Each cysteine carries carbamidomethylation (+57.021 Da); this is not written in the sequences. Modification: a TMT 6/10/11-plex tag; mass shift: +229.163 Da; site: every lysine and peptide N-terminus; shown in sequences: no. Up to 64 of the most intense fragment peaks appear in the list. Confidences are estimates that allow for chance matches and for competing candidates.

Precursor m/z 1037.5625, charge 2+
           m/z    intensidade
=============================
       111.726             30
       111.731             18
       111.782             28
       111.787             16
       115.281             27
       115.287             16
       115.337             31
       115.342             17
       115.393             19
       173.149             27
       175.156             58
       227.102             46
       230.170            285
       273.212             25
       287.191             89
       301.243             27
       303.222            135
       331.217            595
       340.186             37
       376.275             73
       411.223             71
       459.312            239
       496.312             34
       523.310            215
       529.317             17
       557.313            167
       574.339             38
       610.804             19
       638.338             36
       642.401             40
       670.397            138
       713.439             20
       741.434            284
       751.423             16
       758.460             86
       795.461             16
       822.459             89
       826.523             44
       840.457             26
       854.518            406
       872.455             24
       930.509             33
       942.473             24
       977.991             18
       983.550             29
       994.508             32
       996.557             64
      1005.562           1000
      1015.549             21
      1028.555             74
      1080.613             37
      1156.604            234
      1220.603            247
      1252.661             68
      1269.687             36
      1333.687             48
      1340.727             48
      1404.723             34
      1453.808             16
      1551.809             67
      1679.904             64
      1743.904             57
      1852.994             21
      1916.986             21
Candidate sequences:
1. TPEIALPEGDALDM(ox)K	confident, 99%
Modified residues: oxidation on M14 | Molecular formula: C85[13C]8H154N18[15N]2O30S | Intensity explained: 89% | Cleavages seen: 11 of 14 | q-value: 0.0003 | Order not fixed by the main ion series: P2-E3, P7-E8, G9-D10
Matched peaks: 1005.562 precursor-CH4SO(2+), 331.217 b1, 854.518 b6, 230.170 tag ion, 741.434 b5, 1220.603 y9, 459.312 y2-CH4SO, 1156.604 y9-CH4SO, 523.310 y2, 557.313 b3, 670.397 b4, 303.222 a1, 822.459 y5, 758.460 y5-CH4SO, 1028.555 precursor-H2O(2+), 376.275 y1, 411.223 PEIA internal, 1252.661 b10, 1551.809 b13, 1679.904 y14-CH4SO, 1743.904 y14, 1340.727 y11-CH4SO, 1333.687 y10, 227.102 PE internal, 826.523 a6, 642.401 a4, 574.339 y3-CH4SO, 340.186 PEI internal, 1080.613 b8, 638.338 y3, 1269.687 y10-CH4SO, 1404.723 y11, 930.509 y7-CH4SO, 994.508 y7, 840.457 y14-CH4SO(2+), 872.455 y14(2+), 713.439 a5, 610.804 y9(2+), 529.317 a3, 1453.808 y12-CH4SO, 751.423 y4

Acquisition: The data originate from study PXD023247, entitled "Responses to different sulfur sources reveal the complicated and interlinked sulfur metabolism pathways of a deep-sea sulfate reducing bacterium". Biological source: Oceanidesulfovibrio marinus. Sample details: run type: fraction series; strain: CS1; material: cells. Enzyme: trypsin. Spectra from Q Exactive Plus, fragmentation method HCD.